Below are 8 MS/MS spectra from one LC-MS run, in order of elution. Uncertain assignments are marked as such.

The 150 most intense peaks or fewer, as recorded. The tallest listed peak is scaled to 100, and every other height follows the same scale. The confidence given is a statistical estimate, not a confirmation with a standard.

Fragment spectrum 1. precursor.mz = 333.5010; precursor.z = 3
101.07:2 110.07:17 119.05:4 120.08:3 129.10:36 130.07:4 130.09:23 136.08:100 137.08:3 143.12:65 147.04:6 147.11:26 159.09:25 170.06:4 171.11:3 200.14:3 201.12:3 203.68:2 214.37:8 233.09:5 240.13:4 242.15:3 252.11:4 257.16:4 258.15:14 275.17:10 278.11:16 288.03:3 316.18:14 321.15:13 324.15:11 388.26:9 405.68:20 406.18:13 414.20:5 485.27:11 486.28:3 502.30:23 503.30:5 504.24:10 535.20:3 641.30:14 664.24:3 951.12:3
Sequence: unknown

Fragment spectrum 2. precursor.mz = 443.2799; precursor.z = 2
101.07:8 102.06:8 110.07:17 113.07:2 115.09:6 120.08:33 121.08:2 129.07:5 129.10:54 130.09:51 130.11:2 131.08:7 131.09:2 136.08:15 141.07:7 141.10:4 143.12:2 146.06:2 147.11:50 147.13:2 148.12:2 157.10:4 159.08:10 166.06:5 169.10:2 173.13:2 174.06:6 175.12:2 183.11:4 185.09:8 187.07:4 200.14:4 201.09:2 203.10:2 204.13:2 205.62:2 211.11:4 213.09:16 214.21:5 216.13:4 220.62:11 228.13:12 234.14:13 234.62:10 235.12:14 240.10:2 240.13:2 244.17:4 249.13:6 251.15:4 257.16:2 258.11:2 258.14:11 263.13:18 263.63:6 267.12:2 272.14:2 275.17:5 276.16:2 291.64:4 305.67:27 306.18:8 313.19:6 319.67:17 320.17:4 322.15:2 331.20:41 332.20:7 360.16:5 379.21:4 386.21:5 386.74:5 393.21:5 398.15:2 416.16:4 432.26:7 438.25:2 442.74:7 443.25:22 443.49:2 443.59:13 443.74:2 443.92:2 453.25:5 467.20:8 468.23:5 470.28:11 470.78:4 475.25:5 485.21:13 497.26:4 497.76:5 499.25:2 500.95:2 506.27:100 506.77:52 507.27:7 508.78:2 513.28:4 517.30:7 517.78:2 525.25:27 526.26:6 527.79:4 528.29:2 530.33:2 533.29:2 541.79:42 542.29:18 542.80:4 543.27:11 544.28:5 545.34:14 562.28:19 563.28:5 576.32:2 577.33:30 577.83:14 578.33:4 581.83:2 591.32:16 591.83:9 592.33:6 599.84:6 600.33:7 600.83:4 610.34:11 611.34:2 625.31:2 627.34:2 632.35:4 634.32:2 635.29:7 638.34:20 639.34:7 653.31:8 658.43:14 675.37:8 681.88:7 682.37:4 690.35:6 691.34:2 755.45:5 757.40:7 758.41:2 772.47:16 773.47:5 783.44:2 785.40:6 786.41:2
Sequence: INLIERK
Match probability: 80%
Other contenders: other, probability 20%
Assignments: 102.06 is E immonium | 129.10 is y1-18 | 130.09 is y1-17 | 130.11 is y1-18 isotope | 131.09 is y1-17 isotope | 147.11 is y1 | 148.12 is y1 isotope | 200.14 is a2 | 211.11 is b2-17 | 228.13 is b2 | 386.74 is y6^2 | 432.26 is y3 | 545.34 is y4 | 658.43 is y5 | 755.45 is y6-17 | 772.47 is y6 | 773.47 is y6 isotope
Probably mixed in: SRSHGIFPDPSK/3 at m/z 443.23, with 234.14 is y2 | 331.20 is y3 | 468.23 is b4 | 525.25 is b5 | 638.34 is b6 | 690.35 is y6 | 785.40 is b7

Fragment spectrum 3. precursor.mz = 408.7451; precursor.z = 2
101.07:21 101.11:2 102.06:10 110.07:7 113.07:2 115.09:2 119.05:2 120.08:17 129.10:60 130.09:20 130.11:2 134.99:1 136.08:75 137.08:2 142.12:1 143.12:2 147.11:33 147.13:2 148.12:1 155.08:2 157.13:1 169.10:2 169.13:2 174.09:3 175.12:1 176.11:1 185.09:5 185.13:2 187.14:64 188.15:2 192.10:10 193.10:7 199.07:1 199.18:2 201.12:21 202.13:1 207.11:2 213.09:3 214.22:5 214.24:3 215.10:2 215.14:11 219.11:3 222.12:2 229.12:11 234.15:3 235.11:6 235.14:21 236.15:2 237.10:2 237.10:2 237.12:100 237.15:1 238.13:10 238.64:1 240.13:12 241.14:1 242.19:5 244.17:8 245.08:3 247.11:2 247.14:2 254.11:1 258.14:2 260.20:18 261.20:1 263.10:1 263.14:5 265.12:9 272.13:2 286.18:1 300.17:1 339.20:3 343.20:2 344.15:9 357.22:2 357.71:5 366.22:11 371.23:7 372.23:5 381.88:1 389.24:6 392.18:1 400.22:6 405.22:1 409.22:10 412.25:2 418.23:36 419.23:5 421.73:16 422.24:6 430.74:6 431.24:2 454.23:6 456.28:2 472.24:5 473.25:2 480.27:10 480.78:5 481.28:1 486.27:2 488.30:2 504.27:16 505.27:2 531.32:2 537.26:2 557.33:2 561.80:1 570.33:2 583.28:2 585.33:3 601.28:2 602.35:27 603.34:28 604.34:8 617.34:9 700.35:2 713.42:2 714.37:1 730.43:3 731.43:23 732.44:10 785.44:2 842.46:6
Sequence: TIALPSSK
Match probability: 70%
Other contenders: other, probability 30%
Assignments: 101.11 is K immonium | 129.10 is y1-18 | 130.09 is y1-17 | 130.11 is y1-18 isotope | 147.11 is y1 | 148.12 is y1 isotope | 187.14 is a2 | 188.15 is a2 isotope | 215.14 is b2 | 234.15 is y2 | 254.11 is int(PSS-18) | 272.13 is int(PSS) | 286.18 is b3 | 400.22 is y4-18 | 418.23 is y4 | 419.23 is y4 isotope | 531.32 is y5 | 585.33 is y6-17 | 602.35 is y6
Probably mixed in: TYVEKVDELK/3 at m/z 408.56, with 260.20 is y2 | 265.12 is b2 | 389.24 is y3 | 504.27 is y4 | 603.34 is y5 | 731.43 is y6

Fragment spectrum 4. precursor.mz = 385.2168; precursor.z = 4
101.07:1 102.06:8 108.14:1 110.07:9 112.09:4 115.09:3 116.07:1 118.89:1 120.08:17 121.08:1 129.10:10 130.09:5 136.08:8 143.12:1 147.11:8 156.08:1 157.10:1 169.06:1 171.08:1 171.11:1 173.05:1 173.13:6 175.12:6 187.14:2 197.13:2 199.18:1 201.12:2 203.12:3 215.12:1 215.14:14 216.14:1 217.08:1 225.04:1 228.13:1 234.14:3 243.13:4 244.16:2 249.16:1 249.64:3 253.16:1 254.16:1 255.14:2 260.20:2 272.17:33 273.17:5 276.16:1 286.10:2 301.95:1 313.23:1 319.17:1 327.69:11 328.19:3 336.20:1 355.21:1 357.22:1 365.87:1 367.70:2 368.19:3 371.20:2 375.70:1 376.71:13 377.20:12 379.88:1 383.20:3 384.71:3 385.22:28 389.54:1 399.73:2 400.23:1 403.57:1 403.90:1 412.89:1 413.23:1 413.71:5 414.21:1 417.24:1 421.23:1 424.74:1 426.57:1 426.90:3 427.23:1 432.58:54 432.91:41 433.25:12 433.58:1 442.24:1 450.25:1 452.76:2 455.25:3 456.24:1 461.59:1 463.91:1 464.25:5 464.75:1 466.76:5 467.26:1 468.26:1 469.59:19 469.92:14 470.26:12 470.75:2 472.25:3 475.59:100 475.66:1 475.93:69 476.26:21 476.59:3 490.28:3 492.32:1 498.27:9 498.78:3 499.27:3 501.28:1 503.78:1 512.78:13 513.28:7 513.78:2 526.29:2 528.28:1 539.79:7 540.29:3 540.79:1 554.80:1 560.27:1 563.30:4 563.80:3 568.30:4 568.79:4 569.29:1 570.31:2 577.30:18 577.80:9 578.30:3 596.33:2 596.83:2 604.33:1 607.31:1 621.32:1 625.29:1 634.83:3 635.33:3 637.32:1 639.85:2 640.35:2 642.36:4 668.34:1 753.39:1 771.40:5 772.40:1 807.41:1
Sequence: LESLRLGDRPEPR
Match probability: 95%
Explained intensity: 60%
Bond coverage: 10 of 12
Order taken from the database: R5-L6, G7-D8
Assignments: 102.06 is E immonium | 112.09 is R-17 immonium | 143.12 is int(LG-28) | 171.11 is int(LG) | 173.05 is int(GD) | 173.13 is int(SL-28) | 175.12 is y1 | 201.12 is int(SL) | 215.14 is a2 | 217.08 is int(ES) | 243.13 is b2 | 249.64 is y4^2 | 255.14 is y2-17 | 272.17 is y2 | 273.17 is y2 isotope | 319.17 is y5-17^2 | 327.69 is y5^2 | 328.19 is y5^2 isotope | 357.22 is int(SLR) | 365.87 is y9^3 | 379.88 is b10^3 | 383.20 is y3-18 | 385.22 is precursor^4 | 403.57 is y10^3 | 403.90 is y10^3 isotope | 413.71 is y7^2 | 414.21 is y7^2 isotope | 432.58 is y11^3 | 432.91 is y11^3 isotope | 433.25 is y11^3 2nd isotope | 433.58 is y11^3 3rd isotope | 442.24 is int(RLGD) | 455.25 is b12^3 | 475.59 is y12^3 | 475.93 is y12^3 isotope | 476.26 is y12^3 2nd isotope | 476.59 is y12^3 3rd isotope | 498.27 is y4 | 499.27 is y4 isotope | 539.79 is y9-17^2 | 540.29 is y9-17^2 isotope | 540.79 is y9-17^2 2nd isotope | 596.33 is y10-17^2 | 596.83 is y10-17^2 isotope | 639.85 is y11-17^2 | 640.35 is y11-17^2 isotope

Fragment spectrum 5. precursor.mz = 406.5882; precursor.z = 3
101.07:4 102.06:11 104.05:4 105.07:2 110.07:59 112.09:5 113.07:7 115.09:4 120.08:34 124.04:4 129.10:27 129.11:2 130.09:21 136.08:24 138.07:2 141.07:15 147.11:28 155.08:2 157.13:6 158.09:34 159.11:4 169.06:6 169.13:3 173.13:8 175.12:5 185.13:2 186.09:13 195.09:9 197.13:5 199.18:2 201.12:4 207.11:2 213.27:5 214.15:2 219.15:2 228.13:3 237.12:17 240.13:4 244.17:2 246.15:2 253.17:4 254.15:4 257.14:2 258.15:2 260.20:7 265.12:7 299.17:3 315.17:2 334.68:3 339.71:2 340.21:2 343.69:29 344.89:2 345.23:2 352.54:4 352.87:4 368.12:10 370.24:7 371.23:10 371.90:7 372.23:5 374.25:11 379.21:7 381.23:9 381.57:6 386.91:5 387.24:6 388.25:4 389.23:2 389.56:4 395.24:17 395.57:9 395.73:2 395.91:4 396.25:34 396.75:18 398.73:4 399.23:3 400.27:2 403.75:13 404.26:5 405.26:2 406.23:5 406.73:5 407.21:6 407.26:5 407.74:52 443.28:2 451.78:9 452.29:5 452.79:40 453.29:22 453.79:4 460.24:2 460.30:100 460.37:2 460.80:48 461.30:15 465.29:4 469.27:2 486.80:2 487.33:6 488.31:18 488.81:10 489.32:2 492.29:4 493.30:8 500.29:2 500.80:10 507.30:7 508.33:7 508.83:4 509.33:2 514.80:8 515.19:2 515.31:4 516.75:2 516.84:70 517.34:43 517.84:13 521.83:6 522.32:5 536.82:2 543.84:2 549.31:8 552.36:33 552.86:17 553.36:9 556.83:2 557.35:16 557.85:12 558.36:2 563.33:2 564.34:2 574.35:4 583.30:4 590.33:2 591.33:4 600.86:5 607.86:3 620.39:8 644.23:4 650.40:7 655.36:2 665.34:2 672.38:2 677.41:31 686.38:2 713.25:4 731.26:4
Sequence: unknown

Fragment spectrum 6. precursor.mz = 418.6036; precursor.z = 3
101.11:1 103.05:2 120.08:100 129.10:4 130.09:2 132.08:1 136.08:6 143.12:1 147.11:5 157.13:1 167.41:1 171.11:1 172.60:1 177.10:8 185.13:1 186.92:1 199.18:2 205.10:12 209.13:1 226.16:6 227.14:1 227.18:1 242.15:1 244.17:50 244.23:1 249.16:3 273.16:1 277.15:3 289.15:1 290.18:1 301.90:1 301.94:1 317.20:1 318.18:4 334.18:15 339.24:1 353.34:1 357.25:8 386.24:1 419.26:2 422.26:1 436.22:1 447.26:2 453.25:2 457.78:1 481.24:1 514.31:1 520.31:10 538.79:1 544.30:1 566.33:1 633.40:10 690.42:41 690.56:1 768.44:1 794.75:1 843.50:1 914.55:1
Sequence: LILAGALRIADK
Match probability: 40%
Other contenders: other, probability 60%
Assignments: 101.11 is K immonium | 129.10 is y1-18 | 130.09 is y1-17 | 147.11 is y1 | 199.18 is a2 | 227.18 is b2 | 422.26 is y8^2 | 457.78 is y9^2 | 514.31 is y10^2 | 843.50 is y8 | 914.55 is y9

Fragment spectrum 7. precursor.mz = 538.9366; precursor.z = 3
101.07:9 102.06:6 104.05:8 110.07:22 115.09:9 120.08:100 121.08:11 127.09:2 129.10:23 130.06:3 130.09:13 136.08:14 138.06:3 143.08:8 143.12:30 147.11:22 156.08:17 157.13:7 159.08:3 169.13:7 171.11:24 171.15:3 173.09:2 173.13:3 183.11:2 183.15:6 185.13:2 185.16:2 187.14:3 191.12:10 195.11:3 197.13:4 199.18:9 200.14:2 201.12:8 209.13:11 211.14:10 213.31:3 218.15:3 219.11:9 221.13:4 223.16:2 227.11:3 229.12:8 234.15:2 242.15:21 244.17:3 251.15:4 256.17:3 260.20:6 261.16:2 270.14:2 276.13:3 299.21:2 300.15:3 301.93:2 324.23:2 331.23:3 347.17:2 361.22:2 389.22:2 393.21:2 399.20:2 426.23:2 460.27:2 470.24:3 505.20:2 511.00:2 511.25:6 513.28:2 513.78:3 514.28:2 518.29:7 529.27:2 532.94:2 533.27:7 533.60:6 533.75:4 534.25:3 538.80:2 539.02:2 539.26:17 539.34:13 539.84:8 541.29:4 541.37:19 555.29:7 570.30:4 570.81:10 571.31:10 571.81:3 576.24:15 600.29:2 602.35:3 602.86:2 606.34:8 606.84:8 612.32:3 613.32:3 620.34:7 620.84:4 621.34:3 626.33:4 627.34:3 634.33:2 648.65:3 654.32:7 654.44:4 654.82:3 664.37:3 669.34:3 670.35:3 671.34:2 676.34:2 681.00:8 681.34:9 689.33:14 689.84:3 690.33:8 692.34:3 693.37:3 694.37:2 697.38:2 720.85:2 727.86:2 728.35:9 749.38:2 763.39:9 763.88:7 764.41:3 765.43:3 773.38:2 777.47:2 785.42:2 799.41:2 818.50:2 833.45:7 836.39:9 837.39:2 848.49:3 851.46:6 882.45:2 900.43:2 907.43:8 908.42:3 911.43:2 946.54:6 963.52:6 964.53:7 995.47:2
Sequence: unknown

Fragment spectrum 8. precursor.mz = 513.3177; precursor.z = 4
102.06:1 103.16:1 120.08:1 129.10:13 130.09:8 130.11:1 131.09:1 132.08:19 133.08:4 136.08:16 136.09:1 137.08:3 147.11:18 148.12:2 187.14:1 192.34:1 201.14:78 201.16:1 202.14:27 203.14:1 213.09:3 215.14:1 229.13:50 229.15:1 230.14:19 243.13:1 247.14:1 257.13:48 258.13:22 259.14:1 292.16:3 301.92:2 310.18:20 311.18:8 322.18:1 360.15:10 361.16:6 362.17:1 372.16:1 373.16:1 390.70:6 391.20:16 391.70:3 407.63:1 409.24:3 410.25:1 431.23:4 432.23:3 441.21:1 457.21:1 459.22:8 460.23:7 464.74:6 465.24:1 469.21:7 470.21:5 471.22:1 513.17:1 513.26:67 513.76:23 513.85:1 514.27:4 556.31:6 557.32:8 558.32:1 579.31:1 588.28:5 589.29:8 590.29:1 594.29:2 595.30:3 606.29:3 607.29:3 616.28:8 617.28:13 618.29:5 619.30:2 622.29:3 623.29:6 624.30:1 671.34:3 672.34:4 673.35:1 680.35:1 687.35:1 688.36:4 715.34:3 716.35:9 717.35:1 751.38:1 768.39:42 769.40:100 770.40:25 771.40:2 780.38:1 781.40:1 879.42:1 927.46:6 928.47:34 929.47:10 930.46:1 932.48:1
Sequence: no confident match

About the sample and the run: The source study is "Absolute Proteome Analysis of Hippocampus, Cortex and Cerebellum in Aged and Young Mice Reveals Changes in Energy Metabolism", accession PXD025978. Material from Mus musculus was analysed. Sample details: strain: C57BL/10J; extract: SDS lysate, MED FASP LysC and trypsin digest. Protein cleavage by trypsin. The peptide ions were fragmented by HCD; the mass spectrometer was Q Exactive HF.